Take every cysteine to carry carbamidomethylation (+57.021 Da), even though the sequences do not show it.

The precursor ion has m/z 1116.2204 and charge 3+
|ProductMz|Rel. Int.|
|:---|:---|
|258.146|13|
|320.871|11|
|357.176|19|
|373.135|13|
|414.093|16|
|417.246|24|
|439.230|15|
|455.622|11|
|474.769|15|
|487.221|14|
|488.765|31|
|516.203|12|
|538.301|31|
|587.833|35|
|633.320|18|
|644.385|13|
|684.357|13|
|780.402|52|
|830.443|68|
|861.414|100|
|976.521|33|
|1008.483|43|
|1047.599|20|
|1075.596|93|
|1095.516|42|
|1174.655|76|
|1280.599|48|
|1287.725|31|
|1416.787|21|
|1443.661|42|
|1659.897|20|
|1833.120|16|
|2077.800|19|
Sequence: (+42.01)-AAIRDPNPVVVLENELMYGQSFPMSEAAQK (0.60)
Observed mass: 3345.639 Da
What each peak is: y2-NH3 258.15, int. LEN 357.18, int. ENE 373.14, y4 417.25, b8 2+ 439.23, b9 2+ 488.77, b10 2+ 538.30, b11 2+ 587.83, y6 633.32, b7 780.40, b15 2+ 830.44, y8 861.41, b9 976.52, y9 1008.48, a10 1047.60, b10 1075.60, y10 1095.52, b11 1174.66, y12 1280.60, b13 1416.79, y13 1443.66

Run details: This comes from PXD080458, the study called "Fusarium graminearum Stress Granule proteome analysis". Sample: Fusarium graminearum. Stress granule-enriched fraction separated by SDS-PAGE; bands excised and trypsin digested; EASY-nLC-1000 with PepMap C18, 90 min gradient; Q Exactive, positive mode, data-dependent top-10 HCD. Sample details: extract: stress granule-enriched fraction. Proteins were cut into peptides with trypsin. MS instrument: Q Exactive.